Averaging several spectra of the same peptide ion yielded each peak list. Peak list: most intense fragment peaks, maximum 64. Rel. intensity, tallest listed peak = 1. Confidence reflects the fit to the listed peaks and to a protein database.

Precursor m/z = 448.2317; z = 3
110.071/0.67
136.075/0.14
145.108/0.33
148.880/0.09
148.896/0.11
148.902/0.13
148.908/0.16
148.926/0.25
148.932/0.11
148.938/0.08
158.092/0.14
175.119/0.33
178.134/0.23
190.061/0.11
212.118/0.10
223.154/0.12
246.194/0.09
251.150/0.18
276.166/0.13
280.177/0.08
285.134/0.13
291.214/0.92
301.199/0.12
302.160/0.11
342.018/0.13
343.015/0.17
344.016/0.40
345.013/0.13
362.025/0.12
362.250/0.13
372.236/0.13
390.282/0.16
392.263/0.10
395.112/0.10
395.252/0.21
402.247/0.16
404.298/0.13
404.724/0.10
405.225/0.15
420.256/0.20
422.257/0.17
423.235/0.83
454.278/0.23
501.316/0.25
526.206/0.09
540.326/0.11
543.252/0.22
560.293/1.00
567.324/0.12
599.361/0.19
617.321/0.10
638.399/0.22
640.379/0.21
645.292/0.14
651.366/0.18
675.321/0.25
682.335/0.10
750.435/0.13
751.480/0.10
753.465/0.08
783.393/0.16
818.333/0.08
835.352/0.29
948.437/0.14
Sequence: (itraq4)-LHIC(cam)DHFTR (near certain, 99%)
Elemental formula: C56[13C]3H91N18[15N]O15S | Monoisotopic mass: 1341.6734 Da | Explained intensity: 40% | Bonds covered: 8 of 8
Peaks accounted for:
110.071  H immonium
145.108  intact tag
158.092  y1-NH3+
175.119  y1+
212.118  y3++
276.166  y2+
395.252  b2+
405.225  y3-H2O+
423.235  y3+
526.206  internal HIC(cam)D
543.252  y8++
560.293  y4+
675.321  y5+
783.393  b5+
835.352  y6+
948.437  y7+

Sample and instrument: The material is from Plasmodium falciparum. The experiment used HCD for fragmentation.